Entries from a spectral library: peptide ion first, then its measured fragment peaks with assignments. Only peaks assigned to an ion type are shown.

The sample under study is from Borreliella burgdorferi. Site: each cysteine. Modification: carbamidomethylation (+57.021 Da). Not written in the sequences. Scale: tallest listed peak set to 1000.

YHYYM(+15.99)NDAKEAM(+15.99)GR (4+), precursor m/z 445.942
110.071(368) Imm-H
112.087(61) Imm-R-NH3
136.076(1000) Imm-Y
158.093(214) y1-NH3
175.119(428) y1
232.140(172) y2
273.134(123) a2
301.130(689) b2
315.179(60) y3-CH4SO
322.180(84) y6-CH4SO++
354.180(166) y6++
357.699(112) y7-CH4SO++
379.175(78) y3
386.215(262) y4-CH4SO
389.699(141) y7++
429.944(56) p-CH4SO++++
450.213(212) y4
464.194(548) b3
515.259(440) y5-CH4SO
579.256(428) y5
599.261(95) a4
627.258(205) b4
643.353(89) y6-CH4SO
707.350(85) y6
714.395(72) y7-CH4SO
774.294(76) b5
Conf.: 99%